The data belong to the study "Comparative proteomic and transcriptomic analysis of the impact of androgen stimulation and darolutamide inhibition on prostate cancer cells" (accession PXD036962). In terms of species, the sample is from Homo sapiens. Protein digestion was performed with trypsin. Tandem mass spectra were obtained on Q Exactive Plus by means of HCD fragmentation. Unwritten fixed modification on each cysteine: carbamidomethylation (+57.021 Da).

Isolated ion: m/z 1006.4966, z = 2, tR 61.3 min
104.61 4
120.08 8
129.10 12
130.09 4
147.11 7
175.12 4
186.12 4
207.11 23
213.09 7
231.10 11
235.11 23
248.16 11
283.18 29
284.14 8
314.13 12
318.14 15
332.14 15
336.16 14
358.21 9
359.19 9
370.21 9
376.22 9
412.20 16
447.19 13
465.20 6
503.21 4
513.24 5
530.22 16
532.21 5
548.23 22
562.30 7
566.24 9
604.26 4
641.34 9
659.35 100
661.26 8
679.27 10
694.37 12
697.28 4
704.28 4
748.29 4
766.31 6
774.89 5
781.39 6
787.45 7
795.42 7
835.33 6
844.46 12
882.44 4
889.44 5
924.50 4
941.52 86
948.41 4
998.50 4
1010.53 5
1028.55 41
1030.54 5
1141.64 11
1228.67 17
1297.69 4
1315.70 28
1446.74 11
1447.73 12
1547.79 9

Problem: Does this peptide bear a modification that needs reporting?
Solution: No reportable modification.

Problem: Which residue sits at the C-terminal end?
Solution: K, that is, lysine.

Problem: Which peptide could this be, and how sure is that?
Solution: SFTETMSSLSPGKPWQTK
Reliability: firm, 99%

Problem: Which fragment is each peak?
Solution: y5 = 659.35, y8 = 941.52, y9 = 1028.55, internal PGK = 283.18, y12 = 1315.70, b2 = 235.11, a2 = 207.11, b5-H2O = 548.23, y11 = 1228.67, internal PWQ = 412.20, internal TET = 332.14, b3-H2O = 318.14, b3 = 336.16, b4-H2O = 447.19, y1-H2O = 129.10, y13 M+1 = 1447.73, y7 = 844.46, internal PGKPWQ = 694.37, internal TET-H2O = 314.13, y10 = 1141.64, internal TE = 231.10, y13 = 1446.74, y2 = 248.16, b6-H2O = 679.27, y14 = 1547.79, y3-NH3 = 359.19, internal SPGK = 370.21, y5-H2O = 641.34, y3-H2O = 358.21, y3 = 376.22, internal PW = 284.14, imm(F) = 120.08, y1 = 147.11, y4 = 562.30, y6 = 787.45, internal TE-H2O = 213.09, b7-H2O = 766.31, b4 = 465.20, internal PWQT = 513.24, y9-H2O = 1010.53, y16++ = 889.44, b6 = 697.28, internal GK = 186.12, y1-NH3 = 130.09, y12-H2O = 1297.69

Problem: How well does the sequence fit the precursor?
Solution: Calculation gives m/z 1006.4933, hence an error of +3.3 ppm.

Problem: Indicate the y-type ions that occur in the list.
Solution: y1, y2, y3, y4, y5, y6, y7, y8, y9, y10, y11, y12, y13, y14 and y16.

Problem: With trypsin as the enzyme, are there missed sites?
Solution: No, none.

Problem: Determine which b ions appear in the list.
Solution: b2, b3, b4 and b6.